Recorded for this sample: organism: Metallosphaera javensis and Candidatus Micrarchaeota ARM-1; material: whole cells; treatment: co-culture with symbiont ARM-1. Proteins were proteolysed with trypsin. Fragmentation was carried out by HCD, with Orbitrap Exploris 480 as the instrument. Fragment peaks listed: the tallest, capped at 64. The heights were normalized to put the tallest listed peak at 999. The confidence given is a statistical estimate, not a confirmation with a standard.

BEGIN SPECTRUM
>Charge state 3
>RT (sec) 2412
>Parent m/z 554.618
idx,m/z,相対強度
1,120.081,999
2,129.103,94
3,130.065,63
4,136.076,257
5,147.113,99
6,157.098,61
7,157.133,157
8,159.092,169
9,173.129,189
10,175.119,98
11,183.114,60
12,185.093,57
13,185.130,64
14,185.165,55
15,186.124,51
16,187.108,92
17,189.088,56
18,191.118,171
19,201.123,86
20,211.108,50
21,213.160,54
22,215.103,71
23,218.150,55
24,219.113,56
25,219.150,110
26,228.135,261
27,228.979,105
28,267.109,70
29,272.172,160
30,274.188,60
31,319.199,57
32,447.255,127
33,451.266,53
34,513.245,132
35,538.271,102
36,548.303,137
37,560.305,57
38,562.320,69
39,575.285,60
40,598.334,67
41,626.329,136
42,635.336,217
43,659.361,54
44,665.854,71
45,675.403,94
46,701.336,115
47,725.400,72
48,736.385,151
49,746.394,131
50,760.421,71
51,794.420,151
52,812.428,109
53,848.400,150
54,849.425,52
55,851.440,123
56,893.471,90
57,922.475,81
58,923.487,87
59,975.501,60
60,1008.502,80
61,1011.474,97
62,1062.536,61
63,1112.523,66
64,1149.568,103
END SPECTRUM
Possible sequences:
1. LNVWSSTQSAHYLR [secure]
PTMs: none
Calculated mass: 1660.8322 Da
Explained intensity: 19%
Bonds covered: 8 of 13
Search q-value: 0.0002
Assigned peaks:
mz,ion
175.119,y1
451.266,y3
659.361,y5
746.394,y6
975.501,y8
1062.536,y9
1149.568,y10
575.285,y10^2+
228.135,b2
211.108,b2-NH3
136.076,immonium Y
159.092,immonium W